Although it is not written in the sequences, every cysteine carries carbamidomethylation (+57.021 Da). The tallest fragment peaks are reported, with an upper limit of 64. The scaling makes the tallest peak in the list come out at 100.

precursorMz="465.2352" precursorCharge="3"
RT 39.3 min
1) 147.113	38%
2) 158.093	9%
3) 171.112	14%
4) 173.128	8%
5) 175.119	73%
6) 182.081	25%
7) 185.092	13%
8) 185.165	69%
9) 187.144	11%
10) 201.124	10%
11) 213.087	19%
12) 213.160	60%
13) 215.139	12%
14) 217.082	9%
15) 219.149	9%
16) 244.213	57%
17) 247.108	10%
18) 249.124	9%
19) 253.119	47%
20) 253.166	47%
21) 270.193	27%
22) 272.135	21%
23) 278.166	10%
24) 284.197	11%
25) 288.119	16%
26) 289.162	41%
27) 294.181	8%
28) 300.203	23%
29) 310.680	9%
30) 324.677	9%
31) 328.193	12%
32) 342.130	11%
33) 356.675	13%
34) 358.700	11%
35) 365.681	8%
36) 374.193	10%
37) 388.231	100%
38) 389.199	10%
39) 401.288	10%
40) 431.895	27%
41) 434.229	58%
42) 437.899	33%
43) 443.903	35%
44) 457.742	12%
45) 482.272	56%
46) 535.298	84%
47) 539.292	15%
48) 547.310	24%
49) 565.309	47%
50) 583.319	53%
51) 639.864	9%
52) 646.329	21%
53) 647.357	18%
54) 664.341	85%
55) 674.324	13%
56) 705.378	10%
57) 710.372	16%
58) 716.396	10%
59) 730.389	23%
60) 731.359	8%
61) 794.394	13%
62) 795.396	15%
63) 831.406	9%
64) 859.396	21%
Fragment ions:
y(1)-NH3: 158.093
y(1): 175.119
internal PD-CO: 185.092
internal PD: 213.087
internal DT: 217.082
b(2)-NH3: 253.166
b(2): 270.193
y(2)-NH3: 272.135
y(2): 289.162
b(6)-H2O++: 356.675
b(6)++: 365.681
y(3): 388.231
prec-CH4SO+++: 443.903
b(4): 482.272
y(4): 535.298
b(5)-H2O: 565.309
b(5): 583.319
y(5)-H2O: 646.329
y(5): 664.341
b(7)-CH4SO: 795.396
a(7): 831.406
b(7): 859.396
Sequence: IRPDTM(+15.99)EFVNR [99%]
Modifications: oxidation on M6; Elemental formula: C59H96N18O19S; Mass error: +1.3 ppm; Intensity explained: 50%; Backbone bonds with an ion: 8 of 10; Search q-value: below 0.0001; From protein: Importin alpha re-exporter, putative (EHI_111750, C4M573); Residues: 362-372; Order taken from the database: I1-R2, P3-D4

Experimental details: The sample originates from Entamoeba histolytica HM-1:IMSS. For digestion, trypsin was used. The spectra were recorded on Orbitrap Fusion Lumos.